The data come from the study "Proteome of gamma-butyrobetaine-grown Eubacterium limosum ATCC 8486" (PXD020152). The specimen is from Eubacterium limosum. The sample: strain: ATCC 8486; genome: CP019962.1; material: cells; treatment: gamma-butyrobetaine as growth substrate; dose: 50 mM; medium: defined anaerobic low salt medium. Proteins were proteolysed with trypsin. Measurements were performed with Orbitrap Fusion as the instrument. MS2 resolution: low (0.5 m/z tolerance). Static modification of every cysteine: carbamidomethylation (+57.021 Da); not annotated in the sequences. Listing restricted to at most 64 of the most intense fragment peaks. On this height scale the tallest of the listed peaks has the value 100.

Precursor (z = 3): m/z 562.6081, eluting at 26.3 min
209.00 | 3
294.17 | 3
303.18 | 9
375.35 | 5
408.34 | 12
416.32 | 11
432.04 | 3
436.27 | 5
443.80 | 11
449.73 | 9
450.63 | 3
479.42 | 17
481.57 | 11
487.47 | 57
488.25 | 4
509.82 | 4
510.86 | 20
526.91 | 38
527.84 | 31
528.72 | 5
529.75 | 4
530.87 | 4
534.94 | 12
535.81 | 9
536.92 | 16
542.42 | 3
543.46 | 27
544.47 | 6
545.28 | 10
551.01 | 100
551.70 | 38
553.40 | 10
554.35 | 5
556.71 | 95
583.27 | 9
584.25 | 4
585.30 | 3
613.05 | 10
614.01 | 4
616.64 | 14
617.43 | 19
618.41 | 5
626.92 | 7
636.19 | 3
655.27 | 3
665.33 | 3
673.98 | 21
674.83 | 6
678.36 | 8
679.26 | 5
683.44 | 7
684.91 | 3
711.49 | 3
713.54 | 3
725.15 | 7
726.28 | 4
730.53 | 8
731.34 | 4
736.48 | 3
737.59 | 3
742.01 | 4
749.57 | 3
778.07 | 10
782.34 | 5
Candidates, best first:
- EPLNM[Oxidation]QAAHDFIGAR: confident
Modifications: oxidation on M5 | Precursor mass error: +2.0 ppm | Bonds covered: 10 of 14 | Stretches of unproven order: E1-P2, D10-F11, G13-R15
Interpreted peaks:
  303.18 y3
  408.34 y7 2+
  416.32 y4
  443.80 y8 2+
  449.73 y12 3+
  479.42 y9 2+
  487.47 y13 3+
  543.46 y10 2+
  545.28 y5-H2O
  553.40 b10-H2O 2+
  556.71 precursor-H2O 3+
  583.27 b5-H2O
  616.64 y11 2+
  673.98 y12 2+
  678.36 y6
  679.26 y6 M+1
  730.53 y13 2+